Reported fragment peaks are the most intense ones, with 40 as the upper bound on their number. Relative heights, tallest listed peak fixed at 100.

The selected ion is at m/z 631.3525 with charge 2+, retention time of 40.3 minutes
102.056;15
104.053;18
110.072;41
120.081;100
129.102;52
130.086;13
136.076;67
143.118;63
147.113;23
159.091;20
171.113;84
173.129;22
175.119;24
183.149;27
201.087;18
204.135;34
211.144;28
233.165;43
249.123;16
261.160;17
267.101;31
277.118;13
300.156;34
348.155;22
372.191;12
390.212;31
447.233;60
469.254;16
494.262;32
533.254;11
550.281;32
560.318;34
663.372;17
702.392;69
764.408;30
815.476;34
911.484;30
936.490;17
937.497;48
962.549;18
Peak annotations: y1 +K 147.113, y2 +G 204.135, y3 +W 390.212, y4 +G 447.233, y9 962.549, b2 +VA 171.113, b3 +E 300.156, b5 +FL 560.318, b7 +AA 702.392, b8 +L 815.476, y1-H2O 129.102, y1-NH3 130.086, a2 143.118, internal AE 201.087, internal FL-CO 233.165, internal EF-CO 249.123, internal FL 261.160, internal EF 277.118, internal AEF 348.155, imm(E) 102.056, imm(F) 120.081, imm(W) 159.091
Sequence: VAEFLAALGWGK (confident)
Modifications: none; Calculated mass: 1260.6867 Da; Bond coverage: 8 of 11; Measured neutral mass: 1260.690 Da

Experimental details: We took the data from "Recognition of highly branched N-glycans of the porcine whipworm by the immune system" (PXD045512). The sample derives from Trichuris suis. Proteins were digested with trypsin. Run on Q Exactive.